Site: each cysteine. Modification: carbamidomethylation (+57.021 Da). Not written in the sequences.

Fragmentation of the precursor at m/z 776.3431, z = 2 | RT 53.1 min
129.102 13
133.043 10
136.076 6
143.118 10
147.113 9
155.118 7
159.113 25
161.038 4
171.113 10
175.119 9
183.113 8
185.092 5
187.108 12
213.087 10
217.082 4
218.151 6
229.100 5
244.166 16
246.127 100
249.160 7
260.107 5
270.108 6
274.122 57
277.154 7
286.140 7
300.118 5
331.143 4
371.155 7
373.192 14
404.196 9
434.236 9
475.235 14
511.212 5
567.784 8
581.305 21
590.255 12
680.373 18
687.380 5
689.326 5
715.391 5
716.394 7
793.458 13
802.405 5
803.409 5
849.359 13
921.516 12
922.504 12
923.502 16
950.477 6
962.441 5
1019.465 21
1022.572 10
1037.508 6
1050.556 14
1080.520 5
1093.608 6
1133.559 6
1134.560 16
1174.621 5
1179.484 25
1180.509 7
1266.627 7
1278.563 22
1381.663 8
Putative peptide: CIVCGLCVDACPK
Est. probability: 0.99
Mods: only the fixed ones
Theoretical neutral mass: 1550.6714 Da
Error: +0.2 ppm
Explained intensity: 43%
Cleavages seen: 10 of 12
From protein: NADH-quinone oxidoreductase subunit I (nuoI, Q1D8T0)
Protein positions: 136-148
Order not shown by the fragments: C1-I2, G5-L6
Interpreted peaks: 129.10 is y1-H2O | 133.04 is a1 | 147.11 is y1 | 244.17 is y2 | 246.13 is a2 | 260.11 is internal-VC | 274.12 is b2 | 331.14 is internal-CGL | 373.19 is b3 | 404.20 is y3 | 475.24 is y4 | 590.26 is y5 | 689.33 is y6 | 849.36 is y7 | 1019.47 is y9 | 1278.56 is y11
Likely interfering peptide: VADSEEQLVFSTAR, charge 2, m/z 776.39; its peaks: 171.11 is b2 | 175.12 is y1 | 286.14 is b3 | 434.24 is y4 | 581.31 is y5 | 680.37 is y6 | 793.46 is y7 | 921.52 is y8 | 1050.56 is y9 | 1266.63 is y11 | 1381.66 is y12

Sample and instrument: Source species: Myxococcus xanthus DK 1622. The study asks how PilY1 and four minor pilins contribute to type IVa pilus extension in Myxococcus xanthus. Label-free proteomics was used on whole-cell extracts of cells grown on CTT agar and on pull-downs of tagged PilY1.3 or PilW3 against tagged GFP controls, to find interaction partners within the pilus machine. Sample details: strain: DK1622 derivative. The proteins had been digested by trypsin. Source instrument: Q Exactive.